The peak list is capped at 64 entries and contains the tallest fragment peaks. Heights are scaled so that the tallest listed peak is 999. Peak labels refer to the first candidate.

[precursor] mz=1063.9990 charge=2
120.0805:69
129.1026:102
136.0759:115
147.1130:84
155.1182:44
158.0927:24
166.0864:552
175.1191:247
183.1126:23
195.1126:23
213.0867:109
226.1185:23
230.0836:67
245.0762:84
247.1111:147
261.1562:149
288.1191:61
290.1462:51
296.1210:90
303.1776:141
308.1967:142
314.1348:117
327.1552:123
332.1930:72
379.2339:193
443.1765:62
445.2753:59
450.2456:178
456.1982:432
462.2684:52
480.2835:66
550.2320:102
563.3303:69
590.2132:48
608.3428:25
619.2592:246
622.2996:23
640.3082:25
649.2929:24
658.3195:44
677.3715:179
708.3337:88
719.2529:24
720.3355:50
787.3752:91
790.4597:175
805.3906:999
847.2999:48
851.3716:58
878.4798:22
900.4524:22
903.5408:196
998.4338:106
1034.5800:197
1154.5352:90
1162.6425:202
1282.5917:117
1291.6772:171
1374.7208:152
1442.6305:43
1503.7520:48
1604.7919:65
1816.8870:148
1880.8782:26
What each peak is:
120.0805 → imm. F
158.0927 → y1-NH3+
175.1191 → y1+
183.1126 → b2-CH4SO+
247.1111 → b2+
296.1210 → int(PDT-H2O)
303.1776 → y3+
314.1348 → int(PDT)
443.1765 → int(PDTE)
450.2456 → y4+
563.3303 → y5+
590.2132 → int(PDTEM(+15.99))
677.3715 → y6+
719.2529 → int(PDTEM(+15.99)E)
790.4597 → y7+
903.5408 → y8+
1034.5800 → y9+
1162.6425 → y10+
1291.6772 → y11+
1374.7208 → y12-CH4SO+
1503.7520 → y13-CH4SO+
1604.7919 → y14-CH4SO+
1816.8870 → y16-CH4SO+
1880.8782 → y16+
ID: VM(+15.99)PDTEM(+15.99)EQMLLNIFGAR
Chance of being right: 0.99
Lower-ranked matches: -
Modified residues: oxidation on M2 and oxidation on M7; Theoretical neutral mass: 2125.9846 Da; Precursor mass error: -0.6 ppm; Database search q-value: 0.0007; Stretches of unproven order: V1-M2, P3-M7, G16-A17

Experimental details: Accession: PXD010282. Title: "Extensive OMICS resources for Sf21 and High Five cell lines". The study's record names Spodoptera frugiperda and Trichoplusia ni. Sample details: strain: Sf21; material: cells; extract: tryptic peptides, high pH reversed-phase prefractionated; method: MaxQuant Andromeda peak list, HCD FTMS. Cleaved with trypsin. Fragment peaks have been charge-reduced to 1+ wherever their charge could be determined.